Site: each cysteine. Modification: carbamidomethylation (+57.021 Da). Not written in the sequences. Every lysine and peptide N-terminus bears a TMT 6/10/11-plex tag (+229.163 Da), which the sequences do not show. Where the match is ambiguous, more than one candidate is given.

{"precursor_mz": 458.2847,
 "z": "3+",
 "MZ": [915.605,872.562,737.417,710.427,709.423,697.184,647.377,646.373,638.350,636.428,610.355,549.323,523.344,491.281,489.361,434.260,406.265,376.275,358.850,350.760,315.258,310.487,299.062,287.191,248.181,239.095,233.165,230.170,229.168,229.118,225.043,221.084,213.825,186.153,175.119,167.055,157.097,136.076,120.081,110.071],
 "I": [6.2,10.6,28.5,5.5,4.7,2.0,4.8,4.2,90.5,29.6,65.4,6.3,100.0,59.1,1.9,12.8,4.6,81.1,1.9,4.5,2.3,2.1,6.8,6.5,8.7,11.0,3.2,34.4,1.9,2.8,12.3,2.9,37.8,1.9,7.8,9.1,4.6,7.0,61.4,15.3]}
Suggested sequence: GFGFVLFK (high, 99%)
Elemental formula: C64[13C]8H107N11[15N]2O13
Bonds covered: 7 of 7
Order taken from the database: none
Labelled peaks: 523.344 [y2], 638.350 [b4], 376.275 [y1], 610.355 [a4], 120.081 [imm(F)], 491.281 [b3], 230.170 [whole tag], 636.428 [y3], 737.417 [b5], 434.260 [b2], 287.191 [b1], 709.423 [a5], 406.265 [a2]

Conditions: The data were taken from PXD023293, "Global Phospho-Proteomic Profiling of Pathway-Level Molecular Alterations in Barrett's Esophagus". The sample derives from Homo sapiens. Sample details: material: esophageal biopsy; multiplexed: Barrett's esophagus, paired adjacent normal and non-Barrett's control biopsies. The protease here was trypsin. Which instrument? Q Exactive HF-X. The software merged each recognised isotope cluster into one peak at charge 1.